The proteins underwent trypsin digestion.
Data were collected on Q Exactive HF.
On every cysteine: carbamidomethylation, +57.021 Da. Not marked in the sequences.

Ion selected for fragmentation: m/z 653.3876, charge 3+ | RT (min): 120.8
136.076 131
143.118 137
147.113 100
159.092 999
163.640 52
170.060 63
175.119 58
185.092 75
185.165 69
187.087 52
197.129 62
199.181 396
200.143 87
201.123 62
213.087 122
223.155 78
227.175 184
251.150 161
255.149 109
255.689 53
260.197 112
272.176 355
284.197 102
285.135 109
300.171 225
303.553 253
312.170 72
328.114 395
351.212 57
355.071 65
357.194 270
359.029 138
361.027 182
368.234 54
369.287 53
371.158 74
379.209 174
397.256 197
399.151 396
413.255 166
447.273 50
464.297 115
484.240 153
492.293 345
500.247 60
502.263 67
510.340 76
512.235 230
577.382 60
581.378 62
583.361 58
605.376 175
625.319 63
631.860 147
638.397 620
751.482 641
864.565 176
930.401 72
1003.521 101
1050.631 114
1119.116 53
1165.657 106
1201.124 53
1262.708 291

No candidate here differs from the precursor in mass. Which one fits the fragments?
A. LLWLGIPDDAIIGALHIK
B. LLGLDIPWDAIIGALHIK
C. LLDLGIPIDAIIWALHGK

A, LLWLGIPDDAIIGALHIK. b and y ions that find a matching peak: 15 for A, 11 for B and 2 for C.

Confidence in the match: high, 99%
Assignments:
147.113  y1
260.197  y2
397.256  y3
510.340  y4
581.378  y5
638.397  y6
751.482  y7
864.565  y8
1050.631  y10
1165.657  y11
1262.708  y12
631.860  y12^2+
227.175  b2
413.255  b3
583.361  b5
199.181  a2
185.092  int(PD-CO)
213.087  int(PD)
223.155  int(LH-CO)
251.150  int(LH)
272.176  int(LW-CO)
284.197  int(LGI)
300.171  int(LW)
328.114  int(PDD)
357.194  int(WLG)
379.209  int(GALH)
399.151  int(PDDA)
512.235  int(PDDAI)
625.319  int(PDDAII)
159.092  imm. W